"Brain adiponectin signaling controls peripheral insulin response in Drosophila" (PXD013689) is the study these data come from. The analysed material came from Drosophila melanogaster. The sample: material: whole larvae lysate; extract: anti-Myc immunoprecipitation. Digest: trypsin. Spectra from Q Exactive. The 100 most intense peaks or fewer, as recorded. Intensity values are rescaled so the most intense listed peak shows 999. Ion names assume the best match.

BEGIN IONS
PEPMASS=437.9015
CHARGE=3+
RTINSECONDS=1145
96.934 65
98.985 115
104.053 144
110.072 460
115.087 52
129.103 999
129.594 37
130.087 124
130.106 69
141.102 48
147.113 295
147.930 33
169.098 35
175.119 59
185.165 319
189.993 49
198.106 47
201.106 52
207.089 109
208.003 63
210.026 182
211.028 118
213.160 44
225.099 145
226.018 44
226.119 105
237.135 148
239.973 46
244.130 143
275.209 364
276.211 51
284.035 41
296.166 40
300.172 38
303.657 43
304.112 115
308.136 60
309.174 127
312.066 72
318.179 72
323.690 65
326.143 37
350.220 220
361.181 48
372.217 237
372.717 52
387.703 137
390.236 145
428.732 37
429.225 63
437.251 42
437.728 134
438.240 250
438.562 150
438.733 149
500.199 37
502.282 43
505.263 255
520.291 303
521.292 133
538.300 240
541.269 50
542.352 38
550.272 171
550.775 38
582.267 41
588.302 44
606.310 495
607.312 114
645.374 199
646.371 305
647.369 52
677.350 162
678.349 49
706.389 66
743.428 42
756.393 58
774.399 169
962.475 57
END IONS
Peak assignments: 110.072 Imm-H, 129.103 y1-18, 129.594 y2-17^2, 130.087 y1-17, 130.106 y1-18 isotope, 141.102 int PA-28, 147.113 y1, 169.098 int PA, 185.165 a2, 207.089 int HS-18, 213.160 b2, 225.099 int HS, 237.135 int VH, 244.130 y4-18^2, 275.209 y2, 276.211 y2 isotope, 303.657 y5^2, 308.136 int HST-18, 309.174 b6-18^2, 318.179 b6^2, 326.143 int HST, 350.220 b3, 387.703 y7^2, 390.236 y3, 429.225 y8-18^2, 500.199 int PATDD, 505.263 y4, 520.291 b5-18, 521.292 b5-18 isotope, 538.300 b5, 541.269 y10-18^2, 550.272 y10^2, 550.775 y10^2 isotope, 588.302 y5-18, 606.310 y5, 607.312 y5 isotope, 677.350 y6, 678.349 y6 isotope, 706.389 b7, 756.393 y7-18, 774.399 y7, 962.475 y9
Top candidate: IVHSTPATDDKK (very strong, 99%)
Mods: none
Chemical formula: C56H94N16O20
Mass error: -0.3 ppm
Bond coverage: 9 of 11
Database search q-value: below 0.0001
Species: Drosophila melanogaster
Precursor neutral mass: 1310.683 Da
Residues the ladder does not order: I1-V2, S4-T5